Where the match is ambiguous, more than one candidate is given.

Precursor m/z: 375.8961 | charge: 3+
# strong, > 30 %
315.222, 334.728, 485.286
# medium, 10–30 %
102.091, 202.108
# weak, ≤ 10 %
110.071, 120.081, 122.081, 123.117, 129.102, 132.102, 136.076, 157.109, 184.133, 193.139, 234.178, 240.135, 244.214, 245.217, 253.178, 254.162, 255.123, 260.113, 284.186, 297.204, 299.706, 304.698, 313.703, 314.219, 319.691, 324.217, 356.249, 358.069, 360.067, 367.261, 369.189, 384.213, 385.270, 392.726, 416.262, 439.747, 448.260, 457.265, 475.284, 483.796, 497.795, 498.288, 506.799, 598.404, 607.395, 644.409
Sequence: RPDLREKVI (confidence 0.99)
Modified residues: none
Calculated monoisotopic mass: 1124.6666 Da
Error: -0.1 ppm
Explained intensity: 20%
Bond coverage: 8 of 8
Protein match: 26S proteasome non-ATPase regulatory subunit 6 (PSMD6, Q15008)
Organism: Homo sapiens
Observed mass: 1124.666 Da
Peak labels:
132.102: y1
644.409: y5
485.286: y8^2
254.162: b2
369.189: b3
319.691: b5^2
384.213: b6^2
448.260: b7^2
497.795: b8^2
313.703: y5-H2O^2
439.747: b7-NH3^2

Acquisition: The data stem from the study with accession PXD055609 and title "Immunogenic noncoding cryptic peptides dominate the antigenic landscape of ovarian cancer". Sample source (organism): Homo sapiens. The sample: clinical group: metastatic ovarian cancer; extract: HLA class I immunopeptidome. The peptides were analyzed without enzymatic digestion. Run on Orbitrap Eclipse, fragmented with HCD.